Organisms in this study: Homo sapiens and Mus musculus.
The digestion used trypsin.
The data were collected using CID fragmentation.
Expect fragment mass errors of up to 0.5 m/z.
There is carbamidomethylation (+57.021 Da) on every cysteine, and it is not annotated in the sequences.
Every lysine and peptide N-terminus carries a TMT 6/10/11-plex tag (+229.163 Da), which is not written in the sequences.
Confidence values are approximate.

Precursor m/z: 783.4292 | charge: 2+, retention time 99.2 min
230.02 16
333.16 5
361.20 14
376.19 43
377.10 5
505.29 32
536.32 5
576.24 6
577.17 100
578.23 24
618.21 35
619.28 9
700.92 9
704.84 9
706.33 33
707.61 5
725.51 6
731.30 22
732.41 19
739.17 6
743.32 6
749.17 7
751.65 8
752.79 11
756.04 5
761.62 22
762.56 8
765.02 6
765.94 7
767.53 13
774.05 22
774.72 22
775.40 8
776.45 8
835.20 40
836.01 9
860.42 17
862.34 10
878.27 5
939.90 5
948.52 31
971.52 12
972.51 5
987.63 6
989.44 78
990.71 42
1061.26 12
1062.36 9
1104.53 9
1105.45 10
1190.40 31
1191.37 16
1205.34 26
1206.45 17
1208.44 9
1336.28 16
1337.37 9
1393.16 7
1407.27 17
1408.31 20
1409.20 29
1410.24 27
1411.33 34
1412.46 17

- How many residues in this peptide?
  A total of 9 residues.

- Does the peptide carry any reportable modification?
  None to report.

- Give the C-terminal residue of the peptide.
  Lysine (K)

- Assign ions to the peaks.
  * 376.19 = y(1) +K
* 505.29 = y(2) +E
* 618.21 = y(3) +L
* 731.30 = y(4) +I
* 860.42 = y(5) +E
* 989.44 = y(6) +E
* 1104.53 = y(7) +D
* 1205.34 = y(8) +T
* 361.20 = b(1) +M
* 577.17 = b(3) +TD
* 706.33 = b(4) +E
* 835.20 = b(5) +E
* 948.52 = b(6) +I
* 1061.26 = b(7) +L
* 1190.40 = b(8) +E
* 971.52 = y(6)-H2O
* 333.16 = a(1)
* 377.10 = y(1) 13C
* 578.23 = b(3) 13C
* 619.28 = y(3) 13C
* 836.01 = b(5) 13C
* 1062.36 = b(7) 13C
* 1191.37 = b(8) 13C
* 1206.45 = y(8) 13C

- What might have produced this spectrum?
  MTDEEILEK (confidence 0.99)

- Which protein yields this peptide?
  Serine/threonine-protein kinase PAK 3 (PAK3, O75914, Homo sapiens), residues 261 to 269; the same sequence is also encoded elsewhere (other genes: 1).

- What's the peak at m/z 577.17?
  m/z 577.17 is b(3): the first 3 residues (MTD), charge 1+.

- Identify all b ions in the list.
  b1, b3, b4, b5, b6, b7 and b8.

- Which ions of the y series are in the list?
  y1, y2, y3, y4, y5, y6, y7 and y8.